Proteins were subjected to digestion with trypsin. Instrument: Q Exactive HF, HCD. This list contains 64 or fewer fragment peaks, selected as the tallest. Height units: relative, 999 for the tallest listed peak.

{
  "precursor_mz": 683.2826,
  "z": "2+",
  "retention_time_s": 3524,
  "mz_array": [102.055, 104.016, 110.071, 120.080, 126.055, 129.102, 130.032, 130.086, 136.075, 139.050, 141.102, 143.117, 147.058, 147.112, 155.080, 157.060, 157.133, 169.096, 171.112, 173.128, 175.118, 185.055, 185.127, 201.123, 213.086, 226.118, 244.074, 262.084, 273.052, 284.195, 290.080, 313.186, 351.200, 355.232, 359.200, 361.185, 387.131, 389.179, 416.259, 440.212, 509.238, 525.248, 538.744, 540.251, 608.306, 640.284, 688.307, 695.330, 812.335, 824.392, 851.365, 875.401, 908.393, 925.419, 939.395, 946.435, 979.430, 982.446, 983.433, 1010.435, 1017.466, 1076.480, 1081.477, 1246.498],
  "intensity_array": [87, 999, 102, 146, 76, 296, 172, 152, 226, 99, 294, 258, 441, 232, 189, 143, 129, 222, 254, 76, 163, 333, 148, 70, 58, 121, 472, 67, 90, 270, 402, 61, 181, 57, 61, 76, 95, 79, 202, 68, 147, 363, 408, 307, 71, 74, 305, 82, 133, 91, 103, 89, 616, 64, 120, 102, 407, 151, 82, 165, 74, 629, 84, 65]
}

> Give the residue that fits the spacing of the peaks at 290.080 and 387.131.
The difference is 97.051, which corresponds to proline (P), residue mass 97.053.

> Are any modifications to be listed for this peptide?
Yes, it bears propionamide on C1 and propionamide on C8.

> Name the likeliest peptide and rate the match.
C(pam)DPAGYYC(pam)GFK
How sure: 99%

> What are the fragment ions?
* 147.112 = y1 +K
* 351.200 = y3 +GF
* 525.248 = y4 +C(pam)
* 688.307 = y5 +Y
* 851.365 = y6 +Y
* 908.393 = y7 +G
* 979.430 = y8 +A
* 1076.480 = y9 +P
* 538.744 = y9^2+
* 290.080 = b2 +C(pam)D
* 387.131 = b3 +P
* 129.102 = y1-H2O
* 130.086 = y1-NH3
* 147.058 = a1
* 262.084 = a2
* 226.118 = internal PAG
* 389.179 = internal PAGY
* 120.080 = immonium F
* 136.075 = immonium Y
Another precursor seems to contribute: GILAADESVGSM(ox)AK (2+, m/z 682.84): b2 171.112, b3 284.195, b4 355.232, y5 509.238, y6 608.306, y10 1010.435, y11 1081.477